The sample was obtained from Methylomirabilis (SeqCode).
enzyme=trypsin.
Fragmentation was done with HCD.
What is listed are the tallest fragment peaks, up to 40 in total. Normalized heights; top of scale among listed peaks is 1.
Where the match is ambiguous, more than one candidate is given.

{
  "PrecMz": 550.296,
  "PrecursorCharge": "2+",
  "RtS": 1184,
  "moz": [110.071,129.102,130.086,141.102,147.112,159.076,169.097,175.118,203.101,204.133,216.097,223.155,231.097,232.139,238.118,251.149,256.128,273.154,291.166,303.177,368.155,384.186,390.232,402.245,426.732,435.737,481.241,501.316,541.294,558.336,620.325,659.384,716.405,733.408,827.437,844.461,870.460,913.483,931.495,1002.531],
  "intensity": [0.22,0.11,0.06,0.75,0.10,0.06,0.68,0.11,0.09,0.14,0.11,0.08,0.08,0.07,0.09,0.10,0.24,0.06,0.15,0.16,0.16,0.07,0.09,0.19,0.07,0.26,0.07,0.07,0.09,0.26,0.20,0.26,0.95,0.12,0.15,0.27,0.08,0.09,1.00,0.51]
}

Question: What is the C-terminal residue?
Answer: Residue: arginine (R).

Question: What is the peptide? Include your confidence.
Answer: PASQGTGVVAGR
Probability correct: 99%

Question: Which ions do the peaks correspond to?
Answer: 141.10 is a(2), 159.08 is internal-AS, 169.10 is b(2), 175.12 is y(1), 216.10 is internal-SQ, 232.14 is y(2), 238.12 is b(3)-18, 256.13 is b(3), 303.18 is y(3), 384.19 is b(4), 402.25 is y(4), 501.32 is y(5), 541.29 is precursor-18(2+), 558.34 is y(6), 659.38 is y(7), 716.41 is y(8), 827.44 is y(9)-17, 844.46 is y(9), 913.48 is y(10)-18, 931.50 is y(10), 1002.53 is y(11)

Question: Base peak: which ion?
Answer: Identity of m/z 931.495: y(10) - the last 10 residues (SQGTGVVAGR), charge 1+.

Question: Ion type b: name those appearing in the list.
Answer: b2, b3 and b4.

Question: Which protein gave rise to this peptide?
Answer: Small ribosomal subunit protein uS5 (rpsE, D5MKI5, Methylomirabilis oxygeniifera), residues 98 to 109 (not unique: other genes encoding it, 1).

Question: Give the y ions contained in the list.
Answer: y1, y2, y3, y4, y5, y6, y7, y8, y9, y10 and y11.